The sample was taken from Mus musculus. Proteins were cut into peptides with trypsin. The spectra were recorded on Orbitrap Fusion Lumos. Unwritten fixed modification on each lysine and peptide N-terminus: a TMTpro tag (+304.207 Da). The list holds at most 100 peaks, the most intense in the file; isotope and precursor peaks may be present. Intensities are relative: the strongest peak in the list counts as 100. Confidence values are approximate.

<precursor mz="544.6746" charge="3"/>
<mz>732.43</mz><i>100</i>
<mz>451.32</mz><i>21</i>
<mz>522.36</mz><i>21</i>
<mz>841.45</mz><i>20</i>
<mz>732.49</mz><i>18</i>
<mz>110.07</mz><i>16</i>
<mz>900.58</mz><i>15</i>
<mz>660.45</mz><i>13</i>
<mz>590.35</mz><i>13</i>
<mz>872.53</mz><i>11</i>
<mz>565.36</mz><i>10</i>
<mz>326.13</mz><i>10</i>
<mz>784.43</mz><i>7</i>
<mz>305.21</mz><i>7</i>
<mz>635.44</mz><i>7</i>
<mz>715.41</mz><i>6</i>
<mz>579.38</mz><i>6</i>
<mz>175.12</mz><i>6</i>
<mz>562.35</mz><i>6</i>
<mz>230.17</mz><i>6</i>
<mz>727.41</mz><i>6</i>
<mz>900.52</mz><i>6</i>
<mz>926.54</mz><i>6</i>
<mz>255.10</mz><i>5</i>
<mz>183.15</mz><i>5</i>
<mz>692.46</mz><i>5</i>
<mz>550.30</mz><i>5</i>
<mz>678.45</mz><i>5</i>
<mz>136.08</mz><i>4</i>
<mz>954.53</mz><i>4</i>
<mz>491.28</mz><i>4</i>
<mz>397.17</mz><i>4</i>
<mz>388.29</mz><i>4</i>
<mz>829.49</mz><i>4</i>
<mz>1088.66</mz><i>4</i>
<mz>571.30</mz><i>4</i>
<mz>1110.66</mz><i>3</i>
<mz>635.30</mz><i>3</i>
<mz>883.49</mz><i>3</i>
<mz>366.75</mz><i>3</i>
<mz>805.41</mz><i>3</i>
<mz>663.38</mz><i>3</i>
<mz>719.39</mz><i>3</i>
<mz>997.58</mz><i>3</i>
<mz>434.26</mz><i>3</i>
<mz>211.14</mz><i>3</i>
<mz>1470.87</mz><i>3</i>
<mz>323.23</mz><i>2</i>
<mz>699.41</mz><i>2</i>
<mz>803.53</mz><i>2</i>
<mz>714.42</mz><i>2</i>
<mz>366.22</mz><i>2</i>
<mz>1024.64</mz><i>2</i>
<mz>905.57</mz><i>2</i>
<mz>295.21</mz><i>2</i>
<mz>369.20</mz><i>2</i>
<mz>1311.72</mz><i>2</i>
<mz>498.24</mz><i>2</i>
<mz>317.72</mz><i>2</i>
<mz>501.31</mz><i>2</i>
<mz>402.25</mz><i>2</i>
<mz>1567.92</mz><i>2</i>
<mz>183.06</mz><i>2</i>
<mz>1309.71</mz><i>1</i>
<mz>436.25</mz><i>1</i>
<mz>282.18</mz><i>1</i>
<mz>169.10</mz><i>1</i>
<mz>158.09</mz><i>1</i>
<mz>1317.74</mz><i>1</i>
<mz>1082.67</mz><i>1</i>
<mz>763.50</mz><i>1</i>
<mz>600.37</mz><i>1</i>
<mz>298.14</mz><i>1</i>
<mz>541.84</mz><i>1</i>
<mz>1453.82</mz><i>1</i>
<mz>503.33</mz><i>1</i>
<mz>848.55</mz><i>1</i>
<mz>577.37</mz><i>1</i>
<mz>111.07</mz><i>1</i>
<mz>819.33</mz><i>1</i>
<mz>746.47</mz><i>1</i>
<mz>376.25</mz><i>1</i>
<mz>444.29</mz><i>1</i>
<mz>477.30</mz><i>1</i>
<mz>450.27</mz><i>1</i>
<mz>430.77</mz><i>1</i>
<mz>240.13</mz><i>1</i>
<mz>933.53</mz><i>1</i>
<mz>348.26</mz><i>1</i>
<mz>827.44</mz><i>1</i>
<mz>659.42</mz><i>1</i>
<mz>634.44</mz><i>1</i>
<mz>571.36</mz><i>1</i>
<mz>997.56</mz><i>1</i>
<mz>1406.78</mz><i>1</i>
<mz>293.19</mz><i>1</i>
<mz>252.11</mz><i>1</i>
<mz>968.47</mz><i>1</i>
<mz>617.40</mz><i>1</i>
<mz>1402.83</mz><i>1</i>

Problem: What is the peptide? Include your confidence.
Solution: RGVDPAPLAK
Estimated probability: 0.99

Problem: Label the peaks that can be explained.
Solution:
| m/z | ion |
|---|---|
| 451.32 | y1 |
| 522.36 | y2 |
| 635.44 | y3 |
| 732.49 | y4 |
| 366.75 | y4++ |
| 803.53 | y5 |
| 900.58 | y6 |
| 617.40 | b3 |
| 732.43 | b4 |
| 829.49 | b5 |
| 900.52 | b6 |
| 997.58 | b7 |
| 1110.66 | b8 |
| 501.31 | b2-NH3 |
| 600.37 | b3-NH3 |
| 714.42 | b4-H2O |
| 715.41 | b4-NH3 |
| 883.49 | b6-NH3 |
| 872.53 | a6 |
| 1082.67 | a8 |
| 169.10 | int(PA) |
| 183.15 | int(PL-CO) |
| 211.14 | int(PL) |
| 282.18 | int(APL) |
| 450.27 | int(PAPLA) |
| 305.21 | tag ion |